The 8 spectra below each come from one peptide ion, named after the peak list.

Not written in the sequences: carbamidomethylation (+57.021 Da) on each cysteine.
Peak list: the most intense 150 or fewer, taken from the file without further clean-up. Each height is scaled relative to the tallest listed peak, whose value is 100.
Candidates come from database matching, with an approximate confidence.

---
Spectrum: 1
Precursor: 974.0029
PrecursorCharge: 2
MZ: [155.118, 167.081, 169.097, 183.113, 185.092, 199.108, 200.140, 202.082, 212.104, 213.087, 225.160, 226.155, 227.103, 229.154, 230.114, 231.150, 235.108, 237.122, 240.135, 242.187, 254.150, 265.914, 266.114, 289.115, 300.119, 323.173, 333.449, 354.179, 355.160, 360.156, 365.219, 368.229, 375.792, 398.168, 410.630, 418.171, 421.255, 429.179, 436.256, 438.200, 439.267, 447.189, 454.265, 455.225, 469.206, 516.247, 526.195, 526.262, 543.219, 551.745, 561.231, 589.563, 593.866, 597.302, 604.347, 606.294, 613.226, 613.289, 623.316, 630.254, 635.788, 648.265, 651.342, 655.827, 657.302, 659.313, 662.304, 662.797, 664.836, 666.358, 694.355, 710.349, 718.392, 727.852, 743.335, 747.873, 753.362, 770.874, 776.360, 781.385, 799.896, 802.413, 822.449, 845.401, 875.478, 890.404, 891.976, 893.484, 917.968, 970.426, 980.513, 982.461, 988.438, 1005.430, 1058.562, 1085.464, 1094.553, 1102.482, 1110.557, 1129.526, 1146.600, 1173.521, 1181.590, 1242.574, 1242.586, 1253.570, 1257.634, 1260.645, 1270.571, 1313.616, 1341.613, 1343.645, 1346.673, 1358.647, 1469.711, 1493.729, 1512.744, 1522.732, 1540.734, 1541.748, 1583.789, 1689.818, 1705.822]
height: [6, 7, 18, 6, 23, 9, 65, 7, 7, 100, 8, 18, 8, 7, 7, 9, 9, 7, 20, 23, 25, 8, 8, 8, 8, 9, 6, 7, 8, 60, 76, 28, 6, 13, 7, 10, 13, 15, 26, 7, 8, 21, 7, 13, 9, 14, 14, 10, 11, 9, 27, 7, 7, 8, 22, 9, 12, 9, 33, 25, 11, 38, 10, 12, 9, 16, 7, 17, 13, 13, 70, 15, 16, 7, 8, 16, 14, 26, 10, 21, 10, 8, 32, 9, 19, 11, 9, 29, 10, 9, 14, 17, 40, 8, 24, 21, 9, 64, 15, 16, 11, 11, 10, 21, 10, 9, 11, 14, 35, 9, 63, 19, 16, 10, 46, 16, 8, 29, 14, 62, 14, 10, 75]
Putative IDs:
- LKPDFSNSPKDNPAAKAF - fairly high, 90%
Modified residues: none | Cleavage: one end was not made by the enzyme
Peak identities:
225.160 → b2-17
237.122 → y2
242.187 → b2
365.219 → y3
436.256 → y4
454.265 → b4
604.347 → y6
664.836 → y13-18^2+
718.392 → y7
747.873 → b14-17^2+
802.413 → b7
1058.562 → y10
1346.673 → y13
1493.729 → y14
1705.822 → y16

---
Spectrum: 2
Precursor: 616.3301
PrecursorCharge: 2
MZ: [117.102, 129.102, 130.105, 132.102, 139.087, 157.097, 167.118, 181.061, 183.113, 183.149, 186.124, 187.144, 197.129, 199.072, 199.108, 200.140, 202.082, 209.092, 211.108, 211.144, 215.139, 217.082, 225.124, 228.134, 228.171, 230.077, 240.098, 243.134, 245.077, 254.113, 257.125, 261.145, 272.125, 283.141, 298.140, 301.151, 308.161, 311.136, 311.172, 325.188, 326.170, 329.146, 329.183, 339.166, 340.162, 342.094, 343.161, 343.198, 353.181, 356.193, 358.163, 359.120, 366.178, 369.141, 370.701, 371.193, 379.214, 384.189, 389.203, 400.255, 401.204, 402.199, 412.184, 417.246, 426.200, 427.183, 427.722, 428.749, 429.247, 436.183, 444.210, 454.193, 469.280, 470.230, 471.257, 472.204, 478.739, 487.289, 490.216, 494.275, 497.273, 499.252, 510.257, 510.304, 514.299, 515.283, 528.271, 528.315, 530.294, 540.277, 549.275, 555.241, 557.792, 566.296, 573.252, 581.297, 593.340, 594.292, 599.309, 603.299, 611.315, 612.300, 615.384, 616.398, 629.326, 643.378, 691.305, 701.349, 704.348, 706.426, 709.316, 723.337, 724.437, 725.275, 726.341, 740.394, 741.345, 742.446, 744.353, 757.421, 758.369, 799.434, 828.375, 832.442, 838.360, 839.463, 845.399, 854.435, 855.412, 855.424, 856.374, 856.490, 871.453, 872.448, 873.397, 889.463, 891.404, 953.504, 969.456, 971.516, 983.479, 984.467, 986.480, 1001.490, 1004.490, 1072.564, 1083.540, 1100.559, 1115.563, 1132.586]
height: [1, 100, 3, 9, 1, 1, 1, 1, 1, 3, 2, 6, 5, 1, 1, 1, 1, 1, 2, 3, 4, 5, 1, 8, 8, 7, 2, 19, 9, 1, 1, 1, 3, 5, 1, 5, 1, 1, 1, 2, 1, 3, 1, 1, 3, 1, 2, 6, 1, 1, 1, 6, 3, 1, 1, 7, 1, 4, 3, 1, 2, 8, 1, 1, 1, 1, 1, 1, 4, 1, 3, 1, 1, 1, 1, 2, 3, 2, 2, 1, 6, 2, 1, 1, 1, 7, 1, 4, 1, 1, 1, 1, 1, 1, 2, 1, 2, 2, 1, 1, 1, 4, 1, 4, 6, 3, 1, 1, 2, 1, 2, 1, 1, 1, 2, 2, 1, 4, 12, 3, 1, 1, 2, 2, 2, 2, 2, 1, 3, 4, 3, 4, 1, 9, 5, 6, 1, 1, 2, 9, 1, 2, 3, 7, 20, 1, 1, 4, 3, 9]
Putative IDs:
- VKDGKTLNDEL - high, 99%
Modified residues: none | Cleavage: one end was not made by the enzyme
Peak identities:
132.102 → y1
211.144 → b2-17
228.171 → b2
243.134 → y2-18
261.145 → y2
301.151 → internal KDG
311.172 → internal TLN-18
325.188 → b3-18
326.170 → b3-17
329.183 → internal TLN
343.161 → internal LND
343.198 → b3
358.163 → y3-18
359.120 → internal NDE
400.255 → internal GKTL
402.199 → internal DGKT
428.749 → b8^2+
429.247 → internal KDGK
444.210 → internal TLND
472.204 → y4-18
490.216 → y4
510.304 → b5-18
528.315 → b5
557.792 → y10-18^2+
603.299 → y5
704.348 → y6
724.437 → b7-18
742.446 → b7
832.442 → y7
839.463 → b8-17
856.490 → b8
871.453 → y8-18
889.463 → y8
953.504 → b9-18
971.516 → b9
986.480 → y9-18
1004.490 → y9
1072.564 → a10
1083.540 → b10-17
1100.559 → b10
1115.563 → y10-17
1132.586 → y10

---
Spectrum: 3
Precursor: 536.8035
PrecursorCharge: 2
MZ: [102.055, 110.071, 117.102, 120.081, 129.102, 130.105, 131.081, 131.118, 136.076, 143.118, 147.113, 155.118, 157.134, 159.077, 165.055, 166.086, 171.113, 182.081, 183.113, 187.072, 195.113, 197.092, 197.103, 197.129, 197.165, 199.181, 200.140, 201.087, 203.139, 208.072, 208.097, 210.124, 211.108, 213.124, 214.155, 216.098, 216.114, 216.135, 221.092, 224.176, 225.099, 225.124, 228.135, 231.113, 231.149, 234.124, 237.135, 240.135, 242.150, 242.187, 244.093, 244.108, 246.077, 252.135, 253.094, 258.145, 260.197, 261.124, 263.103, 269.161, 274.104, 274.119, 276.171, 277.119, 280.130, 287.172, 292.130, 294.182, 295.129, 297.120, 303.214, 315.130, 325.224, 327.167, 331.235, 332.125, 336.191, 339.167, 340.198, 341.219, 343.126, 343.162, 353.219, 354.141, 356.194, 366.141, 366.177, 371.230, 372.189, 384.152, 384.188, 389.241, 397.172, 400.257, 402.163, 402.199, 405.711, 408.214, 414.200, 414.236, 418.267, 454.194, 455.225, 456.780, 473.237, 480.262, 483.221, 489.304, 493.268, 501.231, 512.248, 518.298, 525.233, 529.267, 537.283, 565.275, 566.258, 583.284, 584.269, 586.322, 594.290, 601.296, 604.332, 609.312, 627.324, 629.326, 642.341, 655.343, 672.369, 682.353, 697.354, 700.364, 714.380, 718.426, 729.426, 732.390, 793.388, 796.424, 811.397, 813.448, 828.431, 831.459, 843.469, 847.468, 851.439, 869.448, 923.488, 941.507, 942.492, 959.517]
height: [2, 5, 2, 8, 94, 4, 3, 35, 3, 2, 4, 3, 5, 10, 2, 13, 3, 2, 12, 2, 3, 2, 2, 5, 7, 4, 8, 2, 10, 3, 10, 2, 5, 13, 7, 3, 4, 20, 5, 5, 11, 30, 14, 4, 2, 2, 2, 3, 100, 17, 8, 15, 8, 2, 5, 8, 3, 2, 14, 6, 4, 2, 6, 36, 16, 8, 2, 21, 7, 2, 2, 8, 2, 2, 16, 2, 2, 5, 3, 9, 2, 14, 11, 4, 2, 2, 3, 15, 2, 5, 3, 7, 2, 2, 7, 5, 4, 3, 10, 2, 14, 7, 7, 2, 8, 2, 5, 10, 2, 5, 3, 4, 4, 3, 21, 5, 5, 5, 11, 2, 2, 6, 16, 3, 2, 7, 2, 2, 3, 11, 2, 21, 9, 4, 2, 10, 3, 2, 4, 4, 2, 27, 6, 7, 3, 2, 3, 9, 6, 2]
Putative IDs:
- LQVQDASKAI - high, 99%
Modified residues: none | Cleavage: one end was not made by the enzyme
Peak identities:
203.139 → y2
214.155 → a2
225.124 → b2-17
242.150 → b2
269.161 → internal ASK-18
274.104 → internal DAS
287.172 → internal ASK
315.130 → internal QDA
331.235 → y3
341.219 → b3
343.162 → internal VQD
356.194 → internal QVQ
400.257 → y4-18
402.163 → internal QDAS
402.199 → internal DASK
414.200 → internal VQDA
418.267 → y4
480.262 → y9^2+
489.304 → y5
586.322 → y6-18
604.332 → y6
655.343 → b6
714.380 → y7-18
732.390 → y7
813.448 → y8-18
831.459 → y8
923.488 → b9-18
941.507 → b9
942.492 → y9-17
959.517 → y9

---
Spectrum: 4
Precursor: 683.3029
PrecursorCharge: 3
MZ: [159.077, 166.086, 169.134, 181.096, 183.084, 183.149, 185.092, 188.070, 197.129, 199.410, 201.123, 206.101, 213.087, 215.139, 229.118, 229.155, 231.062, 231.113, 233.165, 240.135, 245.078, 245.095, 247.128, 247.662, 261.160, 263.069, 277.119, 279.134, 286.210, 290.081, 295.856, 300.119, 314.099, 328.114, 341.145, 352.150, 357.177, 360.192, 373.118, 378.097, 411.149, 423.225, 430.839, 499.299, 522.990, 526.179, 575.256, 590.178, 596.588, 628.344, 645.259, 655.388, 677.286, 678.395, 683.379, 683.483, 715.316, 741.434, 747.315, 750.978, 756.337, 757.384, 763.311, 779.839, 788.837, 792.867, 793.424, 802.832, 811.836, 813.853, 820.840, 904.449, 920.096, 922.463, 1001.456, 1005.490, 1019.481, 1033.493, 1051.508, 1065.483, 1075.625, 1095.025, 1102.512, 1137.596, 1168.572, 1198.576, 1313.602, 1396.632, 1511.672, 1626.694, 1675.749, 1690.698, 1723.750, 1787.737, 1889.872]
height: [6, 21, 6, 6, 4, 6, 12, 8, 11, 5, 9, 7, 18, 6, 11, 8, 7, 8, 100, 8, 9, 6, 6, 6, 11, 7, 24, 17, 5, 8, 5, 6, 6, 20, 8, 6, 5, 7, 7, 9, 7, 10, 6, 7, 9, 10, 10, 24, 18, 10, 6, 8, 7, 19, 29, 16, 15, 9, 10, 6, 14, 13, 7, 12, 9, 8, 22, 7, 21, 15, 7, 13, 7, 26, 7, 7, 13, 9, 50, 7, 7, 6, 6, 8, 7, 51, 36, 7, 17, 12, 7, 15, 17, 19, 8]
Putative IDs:
- FIPDDM(ox)DFEEDRVKEF - high, 99%
Modified residues: oxidation on M6 | Cleavage: one end was not made by the enzyme
Peak identities:
166.086 → y1
233.165 → a2
261.160 → b2
277.119 → y2-18
328.114 → internal PDD
378.097 → internal DDM(ox)
423.225 → y3
499.299 → internal DRVK
590.178 → internal PDDM(ox)D
596.588 → y14^3+
678.395 → y5
793.424 → y6
904.449 → y7-18
922.463 → y7
1033.493 → y8-18
1051.508 → y8
1198.576 → y9
1313.602 → y10
1396.632 → y11-64
1511.672 → y12-64
1626.694 → y13-64
1690.698 → y13
1723.750 → y14-64
1787.737 → y14

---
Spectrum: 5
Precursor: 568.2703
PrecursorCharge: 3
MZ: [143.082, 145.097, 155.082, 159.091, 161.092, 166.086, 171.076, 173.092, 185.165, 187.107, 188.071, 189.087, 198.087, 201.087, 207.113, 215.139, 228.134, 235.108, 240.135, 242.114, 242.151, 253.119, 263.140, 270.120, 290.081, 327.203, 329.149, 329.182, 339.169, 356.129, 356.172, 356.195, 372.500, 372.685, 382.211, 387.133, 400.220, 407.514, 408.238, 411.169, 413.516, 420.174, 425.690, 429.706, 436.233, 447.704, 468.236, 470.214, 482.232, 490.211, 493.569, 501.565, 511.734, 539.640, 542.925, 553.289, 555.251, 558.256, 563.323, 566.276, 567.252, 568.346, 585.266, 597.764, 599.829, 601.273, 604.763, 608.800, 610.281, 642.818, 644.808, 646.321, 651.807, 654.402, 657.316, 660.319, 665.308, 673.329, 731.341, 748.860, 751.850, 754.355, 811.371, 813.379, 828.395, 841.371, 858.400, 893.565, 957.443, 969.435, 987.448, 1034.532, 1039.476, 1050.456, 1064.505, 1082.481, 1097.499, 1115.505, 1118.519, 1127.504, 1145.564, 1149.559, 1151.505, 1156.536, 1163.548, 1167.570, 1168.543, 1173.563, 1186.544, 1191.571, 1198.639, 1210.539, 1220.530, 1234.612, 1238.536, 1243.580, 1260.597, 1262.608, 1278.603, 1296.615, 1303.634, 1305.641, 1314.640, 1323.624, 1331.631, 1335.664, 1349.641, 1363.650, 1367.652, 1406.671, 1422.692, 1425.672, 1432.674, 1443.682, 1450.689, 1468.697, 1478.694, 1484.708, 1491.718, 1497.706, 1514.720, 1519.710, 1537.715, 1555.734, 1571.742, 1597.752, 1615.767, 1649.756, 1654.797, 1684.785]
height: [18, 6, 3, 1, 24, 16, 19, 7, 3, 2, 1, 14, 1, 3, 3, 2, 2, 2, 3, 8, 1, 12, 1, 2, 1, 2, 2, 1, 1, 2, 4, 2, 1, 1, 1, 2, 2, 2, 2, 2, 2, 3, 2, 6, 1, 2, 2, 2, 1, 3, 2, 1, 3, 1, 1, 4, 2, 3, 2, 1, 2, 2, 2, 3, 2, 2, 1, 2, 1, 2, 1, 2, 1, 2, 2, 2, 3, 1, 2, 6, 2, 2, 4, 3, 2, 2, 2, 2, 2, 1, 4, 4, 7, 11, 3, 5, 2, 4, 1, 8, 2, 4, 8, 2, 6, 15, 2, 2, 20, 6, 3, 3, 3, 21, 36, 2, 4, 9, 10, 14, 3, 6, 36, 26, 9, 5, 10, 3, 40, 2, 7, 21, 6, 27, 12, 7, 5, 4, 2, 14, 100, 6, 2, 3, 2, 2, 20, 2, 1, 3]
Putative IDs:
- STAEKAQENLQLVSF plus a calcium ion in place of two protons (+37.947 Da), site not determined - fairly high, 90%
Peak identities:
145.097 → internal TA-28
155.082 → internal TA-18
161.092 → a2
166.086 → y1
171.076 → b2-18
173.092 → internal TA
187.107 → internal VS
189.087 → b2
201.087 → internal AE
228.134 → internal NL
235.108 → y2-18
242.114 → b3-18
242.151 → internal LQ
253.119 → y2
329.182 → internal AEK
356.195 → internal NLQ
400.220 → internal AEKA
748.860 → y13-18^2+
969.435 → y8-18
987.448 → y8
1097.499 → y9-18
1115.505 → y9
1168.543 → y10-18
1186.544 → y10
1210.539 → a11
1220.530 → b11-18
1238.536 → b11
1314.640 → y11
1422.692 → a13
1425.672 → y12-18
1432.674 → b13-18
1443.682 → y12
1450.689 → b13
1497.706 → y13-17
1514.720 → y13
1519.710 → b14-18
1537.715 → b14
1597.752 → y14-18
1615.767 → y14

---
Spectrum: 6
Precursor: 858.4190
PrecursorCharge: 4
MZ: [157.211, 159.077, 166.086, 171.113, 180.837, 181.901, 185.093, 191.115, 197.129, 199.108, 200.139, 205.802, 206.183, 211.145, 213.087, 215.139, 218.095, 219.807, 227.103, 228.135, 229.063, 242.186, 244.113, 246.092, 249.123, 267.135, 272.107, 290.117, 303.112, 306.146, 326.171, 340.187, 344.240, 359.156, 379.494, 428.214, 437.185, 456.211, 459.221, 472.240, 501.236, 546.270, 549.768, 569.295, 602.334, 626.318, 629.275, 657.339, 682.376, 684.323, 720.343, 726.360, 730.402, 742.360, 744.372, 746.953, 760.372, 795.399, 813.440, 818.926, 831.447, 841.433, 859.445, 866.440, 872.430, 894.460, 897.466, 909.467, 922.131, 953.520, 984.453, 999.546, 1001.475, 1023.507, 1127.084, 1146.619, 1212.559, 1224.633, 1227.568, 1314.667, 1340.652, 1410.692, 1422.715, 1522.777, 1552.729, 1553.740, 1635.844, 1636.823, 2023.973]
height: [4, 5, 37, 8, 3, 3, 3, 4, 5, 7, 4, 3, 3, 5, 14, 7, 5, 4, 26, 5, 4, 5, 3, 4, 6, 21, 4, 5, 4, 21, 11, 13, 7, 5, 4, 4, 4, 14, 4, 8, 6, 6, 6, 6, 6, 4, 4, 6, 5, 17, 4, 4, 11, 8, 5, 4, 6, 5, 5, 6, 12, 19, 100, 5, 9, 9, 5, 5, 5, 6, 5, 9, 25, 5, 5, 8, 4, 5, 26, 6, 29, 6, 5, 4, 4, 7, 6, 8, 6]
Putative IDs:
- KKECPTQEPEIPDIKDDPIKGIDDVNMGTF selected as M+1 - fairly high, 90%
Modified residues: only the fixed ones
Peak identities:
166.086 → y1
249.123 → y2-18
267.135 → y2
272.107 → internal MGT-18
290.117 → internal MGT
303.112 → internal NMG
306.146 → y3-18
326.171 → internal IPD
340.187 → internal PEI
359.156 → internal TQE
437.185 → y4-18
456.211 → internal PTQE
472.240 → internal DIKD
501.236 → b8^2+
546.270 → b4
549.768 → b9^2+
569.295 → internal PDIKD
684.323 → internal PDIKDD
726.360 → b6-18
744.372 → b6
872.430 → b7
897.466 → b15^2+
984.453 → b8-17
1001.475 → b8
1227.568 → b10
1340.652 → b11
1422.715 → b25-17^2+
1552.729 → b13
1553.740 → b13 isotope
2023.973 → b17

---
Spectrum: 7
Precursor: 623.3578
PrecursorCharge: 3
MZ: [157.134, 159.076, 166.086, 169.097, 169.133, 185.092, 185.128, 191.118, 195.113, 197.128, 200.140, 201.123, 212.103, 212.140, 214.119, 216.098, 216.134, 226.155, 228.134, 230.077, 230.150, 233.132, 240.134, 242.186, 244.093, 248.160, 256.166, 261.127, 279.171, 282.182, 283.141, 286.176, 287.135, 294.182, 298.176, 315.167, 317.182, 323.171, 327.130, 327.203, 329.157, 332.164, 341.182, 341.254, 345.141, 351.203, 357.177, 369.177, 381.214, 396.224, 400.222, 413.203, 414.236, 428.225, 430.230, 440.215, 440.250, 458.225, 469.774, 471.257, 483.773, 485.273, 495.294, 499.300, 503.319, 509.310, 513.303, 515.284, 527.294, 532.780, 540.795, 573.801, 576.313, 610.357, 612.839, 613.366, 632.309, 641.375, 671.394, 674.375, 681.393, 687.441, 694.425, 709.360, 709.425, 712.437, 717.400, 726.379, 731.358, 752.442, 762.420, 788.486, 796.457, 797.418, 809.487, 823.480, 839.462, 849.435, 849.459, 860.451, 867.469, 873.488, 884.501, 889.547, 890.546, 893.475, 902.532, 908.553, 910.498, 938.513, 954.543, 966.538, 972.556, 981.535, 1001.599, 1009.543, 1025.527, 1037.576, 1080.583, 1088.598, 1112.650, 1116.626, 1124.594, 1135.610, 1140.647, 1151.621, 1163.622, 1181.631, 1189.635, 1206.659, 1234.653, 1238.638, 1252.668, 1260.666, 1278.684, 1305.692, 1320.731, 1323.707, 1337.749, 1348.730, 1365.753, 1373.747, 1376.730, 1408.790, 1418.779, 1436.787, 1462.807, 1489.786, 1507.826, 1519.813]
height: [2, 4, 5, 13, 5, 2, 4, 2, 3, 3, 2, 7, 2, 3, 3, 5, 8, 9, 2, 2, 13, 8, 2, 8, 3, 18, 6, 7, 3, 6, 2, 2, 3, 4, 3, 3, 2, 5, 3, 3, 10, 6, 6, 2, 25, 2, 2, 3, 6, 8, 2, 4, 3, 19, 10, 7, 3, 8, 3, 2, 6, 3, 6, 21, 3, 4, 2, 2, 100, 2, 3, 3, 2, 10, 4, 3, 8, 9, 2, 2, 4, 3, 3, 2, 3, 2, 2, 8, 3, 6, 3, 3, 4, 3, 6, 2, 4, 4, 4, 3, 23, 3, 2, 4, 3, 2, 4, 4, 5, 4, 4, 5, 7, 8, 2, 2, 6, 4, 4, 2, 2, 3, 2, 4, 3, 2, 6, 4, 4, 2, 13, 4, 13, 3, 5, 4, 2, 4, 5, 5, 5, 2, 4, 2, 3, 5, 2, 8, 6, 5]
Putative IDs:
- RGDVVPKDVNTAIAAIKT - high, 99%
Modified residues: none | Cleavage: one end was not made by the enzyme
Peak identities:
157.134 → internal AI-28
169.133 → internal VP-28
185.128 → internal AI
197.128 → internal VP
214.119 → internal VN
216.098 → internal NT
226.155 → internal PK
230.150 → y2-18
242.186 → internal IK
248.160 → y2
256.166 → internal AIA
286.176 → internal TAI
287.135 → internal NTA
315.167 → internal VNT
327.203 → internal AIAA
329.157 → b3
341.182 → internal PKD
400.222 → internal NTAI
428.225 → b4
440.250 → internal VPKD
483.773 → b9^2+
499.300 → a5
503.319 → y5
527.294 → b5
540.795 → b10^2+
671.394 → y13^2+
674.375 → b13-18^2+
687.441 → y7
752.442 → b7
788.486 → y8
849.459 → b8-18
867.469 → b8
902.532 → y9
966.538 → b9
1001.599 → y10
1080.583 → b10
1116.626 → y11
1163.622 → b11-18
1181.631 → b11
1234.653 → b12-18
1252.668 → b12
1337.749 → a13
1348.730 → b13-17
1365.753 → b13
1408.790 → a14
1418.779 → b14-18
1436.787 → b14
1507.826 → b15

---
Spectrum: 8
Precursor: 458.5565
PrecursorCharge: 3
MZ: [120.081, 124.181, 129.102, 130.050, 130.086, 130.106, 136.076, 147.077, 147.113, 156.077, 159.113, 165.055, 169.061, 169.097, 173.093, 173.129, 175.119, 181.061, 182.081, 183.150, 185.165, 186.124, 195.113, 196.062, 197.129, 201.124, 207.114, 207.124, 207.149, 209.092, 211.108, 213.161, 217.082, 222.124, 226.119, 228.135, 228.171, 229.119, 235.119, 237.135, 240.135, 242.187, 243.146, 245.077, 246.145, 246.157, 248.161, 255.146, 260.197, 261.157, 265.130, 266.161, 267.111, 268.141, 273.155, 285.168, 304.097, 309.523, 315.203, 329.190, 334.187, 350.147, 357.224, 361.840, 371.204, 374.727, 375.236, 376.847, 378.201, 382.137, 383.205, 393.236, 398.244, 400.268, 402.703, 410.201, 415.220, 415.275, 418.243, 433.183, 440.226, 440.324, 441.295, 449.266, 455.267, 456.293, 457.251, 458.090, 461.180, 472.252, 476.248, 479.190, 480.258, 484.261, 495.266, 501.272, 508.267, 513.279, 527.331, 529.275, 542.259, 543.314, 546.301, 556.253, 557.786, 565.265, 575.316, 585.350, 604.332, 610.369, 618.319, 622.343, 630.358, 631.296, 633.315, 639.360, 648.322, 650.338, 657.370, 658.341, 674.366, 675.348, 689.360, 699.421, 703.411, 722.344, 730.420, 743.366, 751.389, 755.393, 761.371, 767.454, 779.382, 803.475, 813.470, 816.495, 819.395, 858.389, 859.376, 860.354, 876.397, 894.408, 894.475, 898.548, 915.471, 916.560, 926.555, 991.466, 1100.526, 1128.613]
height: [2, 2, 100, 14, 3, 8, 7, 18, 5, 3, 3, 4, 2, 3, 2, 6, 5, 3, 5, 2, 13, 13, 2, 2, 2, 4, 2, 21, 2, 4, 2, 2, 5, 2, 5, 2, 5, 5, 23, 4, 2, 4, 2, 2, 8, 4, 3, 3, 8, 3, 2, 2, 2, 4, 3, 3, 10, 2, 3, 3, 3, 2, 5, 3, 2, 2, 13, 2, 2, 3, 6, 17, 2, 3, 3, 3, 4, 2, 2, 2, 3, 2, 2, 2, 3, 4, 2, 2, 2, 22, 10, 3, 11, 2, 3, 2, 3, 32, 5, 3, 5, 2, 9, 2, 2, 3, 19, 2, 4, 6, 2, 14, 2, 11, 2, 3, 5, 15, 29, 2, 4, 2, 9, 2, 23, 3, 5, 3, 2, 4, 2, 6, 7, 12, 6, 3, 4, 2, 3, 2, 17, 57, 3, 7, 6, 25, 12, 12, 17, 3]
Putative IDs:
- QRIDHEDPHVQ - high, 99%
Modified residues: none | Cleavage: one end was not made by the enzyme
Peak identities:
130.050 → y1-17
147.077 → y1
228.135 → y2-18
229.119 → y2-17
246.145 → y2
268.141 → b2-17
285.168 → b2
334.187 → internal PHV
350.147 → internal DPH
382.137 → internal DHE
383.205 → y3
479.190 → internal HEDP
480.258 → y4
495.266 → b4-18
513.279 → b4
556.253 → b9-17^2+
622.343 → a5
633.315 → b5-17
650.338 → b5
751.389 → a6
761.371 → b6-18
779.382 → b6
876.397 → b7-18
894.408 → b7
991.466 → b8

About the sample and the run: The sample is from Caenorhabditis elegans. The study asks whether the disordered C-terminal domain of the synaptonemal complex protein SYP-4 carries phosphorylation sites that regulate meiotic crossovers in C. elegans. HA-tagged SYP-4 was immunoprecipitated from meiotic nuclei of synchronised young adults (three biological replicates; two trypsin-digested, one chymotrypsin-digested) and analysed for phosphosites. There are no treatment or genotype comparisons. The protein sample was treated with chymotrypsin for digestion.